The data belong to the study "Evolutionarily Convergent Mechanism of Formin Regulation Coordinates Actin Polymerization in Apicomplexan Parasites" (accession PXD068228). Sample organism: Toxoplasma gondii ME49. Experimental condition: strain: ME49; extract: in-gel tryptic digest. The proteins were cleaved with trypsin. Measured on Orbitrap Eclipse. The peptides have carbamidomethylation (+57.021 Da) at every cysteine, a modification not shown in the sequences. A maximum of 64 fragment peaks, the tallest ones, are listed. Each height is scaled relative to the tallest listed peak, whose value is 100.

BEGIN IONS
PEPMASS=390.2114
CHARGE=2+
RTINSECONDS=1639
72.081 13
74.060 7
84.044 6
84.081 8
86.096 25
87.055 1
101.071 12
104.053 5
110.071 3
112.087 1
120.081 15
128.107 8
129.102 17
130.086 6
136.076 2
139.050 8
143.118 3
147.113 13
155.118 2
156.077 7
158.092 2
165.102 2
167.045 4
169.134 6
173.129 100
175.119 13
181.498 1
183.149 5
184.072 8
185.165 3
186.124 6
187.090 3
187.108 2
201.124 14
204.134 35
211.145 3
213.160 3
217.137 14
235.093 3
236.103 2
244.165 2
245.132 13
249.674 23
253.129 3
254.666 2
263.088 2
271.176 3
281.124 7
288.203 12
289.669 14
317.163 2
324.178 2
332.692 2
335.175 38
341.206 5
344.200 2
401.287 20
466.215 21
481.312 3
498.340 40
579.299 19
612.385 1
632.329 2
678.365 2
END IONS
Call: TVIMMGK
Confidence: 0.99
Mods: none | Molecular formula: C33H62N8O9S2 | Calculated mass: 778.4081 Da | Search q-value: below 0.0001 | From protein: Translation elongation factor 2 family protein, putative (TGME49_205470, S8F5K7) | Location: 544-550 | Measured neutral mass: 778.408 Da | Order not fixed by the main ion series: none
Peak labels: a2 = 173.129; y3 = 335.175; y2 = 204.134; L/I immonium = 86.096; y4 = 466.215; y5 = 579.299; y1-H2O = 129.102; internal IM-CO = 217.137; b2 = 201.124; internal IM = 245.132; y1 = 147.113; V immonium = 72.081; K-NH3 immonium = 84.081; a1 = 74.060; y2-H2O = 186.124; y1-NH3 = 130.086; M immonium = 104.053; internal MM-CO = 235.093; internal VI-CO = 185.165; internal VI = 213.160; internal VIM = 344.200; y3-H2O = 317.163; internal MM = 263.088; y2-NH3 = 187.108; y6 = 678.365